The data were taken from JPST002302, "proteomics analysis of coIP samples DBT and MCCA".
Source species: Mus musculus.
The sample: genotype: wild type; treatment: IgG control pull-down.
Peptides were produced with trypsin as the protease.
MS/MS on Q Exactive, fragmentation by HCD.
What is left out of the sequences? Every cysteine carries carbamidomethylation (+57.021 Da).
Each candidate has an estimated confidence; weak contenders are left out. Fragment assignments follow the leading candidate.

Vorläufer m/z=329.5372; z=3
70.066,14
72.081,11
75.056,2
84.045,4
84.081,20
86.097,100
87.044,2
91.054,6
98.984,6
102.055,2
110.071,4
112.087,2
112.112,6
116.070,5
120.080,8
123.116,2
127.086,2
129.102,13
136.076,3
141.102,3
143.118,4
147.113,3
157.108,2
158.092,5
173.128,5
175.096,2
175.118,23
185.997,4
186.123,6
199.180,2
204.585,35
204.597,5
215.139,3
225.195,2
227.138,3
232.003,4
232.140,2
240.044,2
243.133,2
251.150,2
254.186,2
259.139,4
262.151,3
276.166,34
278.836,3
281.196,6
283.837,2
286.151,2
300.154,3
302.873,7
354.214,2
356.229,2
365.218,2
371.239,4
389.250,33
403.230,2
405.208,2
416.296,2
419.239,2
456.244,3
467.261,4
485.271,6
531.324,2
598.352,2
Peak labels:
175.118 y1+ +R
276.166 y2+ +T
389.250 y3+ +L
186.123 b2+ +GK
485.271 b5+ +LEG
598.352 b6+ +L
157.108 y1-H2O+
158.092 y1-NH3+
259.139 y2-NH3+
371.239 y3-H2O+
281.196 b3-H2O+
141.102 b3-H2O++
467.261 b5-H2O+
215.139 int(LT)
243.133 int(LE)
300.154 int(LEG)
84.045 E-H2O immonium
84.081 K-NH3 immonium
86.097 L/I immonium
102.055 E immonium
112.087 R-NH3 immonium
Top hit: GKLEGLLTR [0.99]
Chemical formula: C43H79N13O13 | Calculated monoisotopic mass: 985.5920 Da | Intensity explained: 58% | Bonds covered: 5 of 8 | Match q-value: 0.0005 | Protein match: 5-oxoprolinase (Oplah, Q8K010) | Position in protein: 174-182 | Neutral mass: 985.590 Da | Order not shown by the fragments: G1-K2, L3-G5